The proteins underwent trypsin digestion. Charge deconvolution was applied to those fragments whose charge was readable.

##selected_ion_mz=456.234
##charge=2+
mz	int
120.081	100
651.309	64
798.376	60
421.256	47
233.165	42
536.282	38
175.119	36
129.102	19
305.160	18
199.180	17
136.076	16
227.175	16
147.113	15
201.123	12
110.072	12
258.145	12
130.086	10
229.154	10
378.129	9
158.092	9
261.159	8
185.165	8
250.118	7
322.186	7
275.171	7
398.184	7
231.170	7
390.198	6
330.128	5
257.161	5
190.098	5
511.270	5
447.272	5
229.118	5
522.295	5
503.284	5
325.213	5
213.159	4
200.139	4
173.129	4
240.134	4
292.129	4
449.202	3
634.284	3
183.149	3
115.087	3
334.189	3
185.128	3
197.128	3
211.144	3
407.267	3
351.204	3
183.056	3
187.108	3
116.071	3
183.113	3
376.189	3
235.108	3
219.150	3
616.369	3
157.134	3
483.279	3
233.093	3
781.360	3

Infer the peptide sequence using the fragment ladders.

Precursor (2+) at m/z 456.234: neutral mass 910.453 Da.

The y series goes from the C-terminus, and its starting value is water plus a proton (19.018):
y1 175.119: +156.101 = R
y2 322.186: +147.067 = F
y3 421.256: +99.070 = V
y4 536.282: +115.026 = D
y5 651.309: +115.027 = D
y6 798.376: +147.067 = F
The whole peptide (MH+) lies 113.08 above the last y ion, matching L/I

With a proton (1.007) as the starting point, the b ladder from the N-terminus reads:
b2 261.159: +260.152 = a gap consistent with F + L/I
b3 376.189: +115.030 = D

We match the spectrum to IFDDVFR, calculated mass 910.455 Da. Note that the steps do not separate L from I.

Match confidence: 99%
Labelled peaks:
  120.08 imm. F
  158.09 y1-NH3
  175.12 y1
  233.17 a2
  261.16 b2
  305.16 y2-NH3
  322.19 y2
  330.13 internal DDV
  376.19 b3
  378.13 internal FDD
  421.26 y3
  536.28 y4
  634.28 y5-NH3
  651.31 y5
  798.38 y6